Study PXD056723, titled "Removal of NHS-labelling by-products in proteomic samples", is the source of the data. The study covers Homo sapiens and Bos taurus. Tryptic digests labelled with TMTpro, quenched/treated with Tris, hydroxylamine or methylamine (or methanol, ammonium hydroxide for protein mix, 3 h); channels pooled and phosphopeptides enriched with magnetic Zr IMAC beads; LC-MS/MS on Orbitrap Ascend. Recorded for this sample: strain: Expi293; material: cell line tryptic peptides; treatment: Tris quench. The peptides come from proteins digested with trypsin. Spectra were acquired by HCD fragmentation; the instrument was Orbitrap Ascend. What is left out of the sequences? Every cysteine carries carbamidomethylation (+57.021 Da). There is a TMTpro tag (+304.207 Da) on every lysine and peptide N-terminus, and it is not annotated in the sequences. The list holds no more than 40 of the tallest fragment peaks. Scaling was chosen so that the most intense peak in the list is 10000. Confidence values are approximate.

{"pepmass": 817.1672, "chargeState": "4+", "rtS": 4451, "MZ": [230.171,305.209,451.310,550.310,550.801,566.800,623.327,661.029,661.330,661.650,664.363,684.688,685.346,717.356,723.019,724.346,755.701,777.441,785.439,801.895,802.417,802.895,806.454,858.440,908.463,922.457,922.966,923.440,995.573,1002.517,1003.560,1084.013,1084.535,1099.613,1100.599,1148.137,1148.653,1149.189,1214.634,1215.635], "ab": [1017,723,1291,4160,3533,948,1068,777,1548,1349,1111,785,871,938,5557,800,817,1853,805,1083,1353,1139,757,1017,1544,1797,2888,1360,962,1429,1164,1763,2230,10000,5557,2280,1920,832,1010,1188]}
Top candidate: DLMLMSHLQDNIQHADPPVQILYNR - fairly high, 90%
Theoretical neutral mass: 3264.6708 Da | Bonds covered: 10 of 24 | Residues whose order the peaks leave open: D1-M3, M5-H7, Q9-N11, H14-A15, P17-V19, Q20-R25
Fragment annotation:
806.454  y6
1099.613  y9
550.310  y9²⁺
1214.634  y10
664.363  b3
777.441  b4
566.800  b7²⁺
623.327  b8²⁺
801.895  b11²⁺
858.440  b12²⁺
922.457  b13²⁺
684.688  b15³⁺
1084.013  b16²⁺
723.019  b16³⁺
1002.517  y17-NH3²⁺
305.209  intact tag
922.966  b13²⁺ isotope
1215.635  y10 isotope